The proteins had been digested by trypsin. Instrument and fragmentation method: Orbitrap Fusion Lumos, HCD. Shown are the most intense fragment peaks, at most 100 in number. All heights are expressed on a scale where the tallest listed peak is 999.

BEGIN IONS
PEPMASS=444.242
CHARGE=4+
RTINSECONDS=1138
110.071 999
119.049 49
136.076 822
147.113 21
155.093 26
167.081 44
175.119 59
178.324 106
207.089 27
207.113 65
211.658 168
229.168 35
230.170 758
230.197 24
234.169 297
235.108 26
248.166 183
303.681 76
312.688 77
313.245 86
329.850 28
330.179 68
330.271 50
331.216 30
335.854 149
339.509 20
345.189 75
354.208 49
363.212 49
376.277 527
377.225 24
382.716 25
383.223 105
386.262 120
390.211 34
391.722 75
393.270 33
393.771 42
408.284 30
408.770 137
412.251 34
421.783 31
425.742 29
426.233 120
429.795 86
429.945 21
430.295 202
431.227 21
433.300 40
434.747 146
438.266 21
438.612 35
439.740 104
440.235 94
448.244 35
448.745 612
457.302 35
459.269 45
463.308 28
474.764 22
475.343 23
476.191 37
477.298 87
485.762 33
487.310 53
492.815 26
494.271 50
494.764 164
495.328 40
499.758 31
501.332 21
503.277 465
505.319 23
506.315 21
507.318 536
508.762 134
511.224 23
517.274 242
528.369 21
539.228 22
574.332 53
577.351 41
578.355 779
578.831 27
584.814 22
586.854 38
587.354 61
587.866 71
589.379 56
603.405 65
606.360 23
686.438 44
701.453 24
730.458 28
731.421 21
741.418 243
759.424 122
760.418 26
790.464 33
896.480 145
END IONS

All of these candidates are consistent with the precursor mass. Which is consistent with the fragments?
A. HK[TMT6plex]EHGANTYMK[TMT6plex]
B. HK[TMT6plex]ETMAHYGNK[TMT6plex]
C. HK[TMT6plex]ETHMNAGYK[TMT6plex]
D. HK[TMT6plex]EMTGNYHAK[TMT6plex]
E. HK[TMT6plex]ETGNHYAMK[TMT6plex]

HK[TMT6plex]ETGNHYAMK[TMT6plex], option E.

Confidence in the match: confident
Fragment assignments: y1 (376.28) | y2 (507.32) | y3 (578.36) | y4 (741.42) | y5^2 (439.74) | b2 (495.33) | b2^2 (248.17) | b3^2 (312.69) | b4^2 (363.21) | b5^2 (391.72) | b6 (896.48) | b6^2 (448.75) | b7^2 (517.27) | b7^3 (345.19) | y5-NH3^2 (431.23) | b3-H2O (606.36) | b3-H2O^2 (303.68) | b4-H2O^2 (354.21) | b5-H2O^2 (382.72) | b6-NH3^2 (440.24) | b7-NH3^2 (508.76) | internal YA-CO (207.11) | internal YA (235.11) | internal K[TMT6plex]E (487.31) | imm. H (110.07) | imm. Y (136.08) | whole tag (230.17)